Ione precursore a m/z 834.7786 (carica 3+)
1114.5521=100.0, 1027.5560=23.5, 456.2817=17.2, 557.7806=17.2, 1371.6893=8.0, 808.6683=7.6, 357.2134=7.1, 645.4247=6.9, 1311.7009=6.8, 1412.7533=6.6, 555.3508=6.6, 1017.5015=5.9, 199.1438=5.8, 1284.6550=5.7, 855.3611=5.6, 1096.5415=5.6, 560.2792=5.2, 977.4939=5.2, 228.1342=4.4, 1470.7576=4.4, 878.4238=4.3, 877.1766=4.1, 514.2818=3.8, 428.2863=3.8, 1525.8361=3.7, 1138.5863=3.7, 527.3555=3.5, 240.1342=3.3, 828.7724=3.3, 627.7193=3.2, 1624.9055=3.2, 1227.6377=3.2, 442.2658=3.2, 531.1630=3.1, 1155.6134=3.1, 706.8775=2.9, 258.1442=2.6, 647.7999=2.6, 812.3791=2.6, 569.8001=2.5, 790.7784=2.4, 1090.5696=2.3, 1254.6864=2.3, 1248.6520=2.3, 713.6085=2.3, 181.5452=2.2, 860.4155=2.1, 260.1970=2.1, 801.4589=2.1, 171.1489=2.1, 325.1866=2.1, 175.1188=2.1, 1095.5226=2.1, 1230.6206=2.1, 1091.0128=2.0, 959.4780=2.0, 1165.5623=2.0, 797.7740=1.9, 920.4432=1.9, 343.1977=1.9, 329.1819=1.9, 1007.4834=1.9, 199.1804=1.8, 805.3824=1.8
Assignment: EKDSFTAVVITGVQPEHIQYLK 90%
Modified residues: none; Chemical formula: C114H180N28O35; Theoretical neutral mass: 2501.3166 Da; Precursor error: -1.0 ppm; Source protein: Structural maintenance of chromosomes flexible hinge domain-containing protein 1 (SMCHD1, A6NHR9); Protein positions: 315-336; Protein's organism: Homo sapiens; Residues the ladder does not order: E1-K2, D3-V8, P15-E16, H17-Y20, L21-K22
Annotated peaks: b2-H2O = 240.13, b2 = 258.14, y2 = 260.20, internal-VQP = 325.19, y8^2+ = 514.28, y9-NH3^2+ = 569.80, y12^2+ = 706.88, y6 = 801.46, parent-H2O^3+ = 828.77, b8-H2O = 860.42, b8 = 878.42, b9-H2O = 959.48, b9 = 977.49, y8 = 1027.56, b10 = 1090.57, y9-NH3 = 1138.59, y9 = 1155.61, b12 = 1248.65, y10 = 1254.69, y11 = 1311.70, y12 = 1412.75, y13 = 1525.84, y14 = 1624.91
Looks chimeric with: VVVSGLPPSGSWQDLK (2+), giving b2 = 199.14, b5 = 442.27, b6 = 555.35, y8 = 920.44, y9 = 1017.50, y10 = 1114.55, y11 = 1227.64, y12 = 1284.66, y13 = 1371.69, y14 = 1470.76

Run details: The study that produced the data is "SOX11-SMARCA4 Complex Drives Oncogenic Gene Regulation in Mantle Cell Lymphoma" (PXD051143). Source organism: Homo sapiens. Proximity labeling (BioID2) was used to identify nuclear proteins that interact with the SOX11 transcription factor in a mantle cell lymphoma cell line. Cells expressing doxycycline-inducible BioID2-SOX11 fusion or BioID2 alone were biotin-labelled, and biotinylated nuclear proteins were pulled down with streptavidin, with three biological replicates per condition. Sample conditions: strain: JVM2; material: nuclear protein extract; genotype: BioID2-SOX11 fusion; treatment: doxycycline 0.1 ug/mL and biotin 50 uM; time: 24 h; extract: streptavidin pull-down of biotinylated proteins. Digestion protease: trypsin. Fragment spectra were generated by HCD and measured on Orbitrap Fusion Lumos.